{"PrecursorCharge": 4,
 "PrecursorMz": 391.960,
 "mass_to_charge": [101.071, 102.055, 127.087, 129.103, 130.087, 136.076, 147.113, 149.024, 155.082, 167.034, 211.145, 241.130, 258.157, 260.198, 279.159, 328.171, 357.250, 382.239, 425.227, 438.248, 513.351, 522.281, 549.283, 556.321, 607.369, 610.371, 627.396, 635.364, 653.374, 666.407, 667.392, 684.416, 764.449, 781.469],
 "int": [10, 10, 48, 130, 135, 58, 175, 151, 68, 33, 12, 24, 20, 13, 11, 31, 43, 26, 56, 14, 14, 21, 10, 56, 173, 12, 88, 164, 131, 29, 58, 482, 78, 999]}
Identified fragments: y1 (147.11), b2 (258.16), b4 (549.28), y1-H2O (129.10), y1-NH3 (130.09), b2-NH3 (241.13), prec+++ (522.28), Imm-Q (101.07), Imm-E (102.06), Imm-Y (136.08)
Sequences that fit:
1) TRYQEQTNQLRK [90%]
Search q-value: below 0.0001
Measured neutral mass: 1563.811 Da
Order not shown by the fragments: T1-R2, Y3-Q4, E5-R11

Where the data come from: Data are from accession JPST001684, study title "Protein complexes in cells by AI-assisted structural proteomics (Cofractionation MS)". organism=Bacillus subtilis subsp. subtilis str. 168. Conditions of this sample: strain: 168. Digestion of the proteins employed trypsin. Measured on Q Exactive.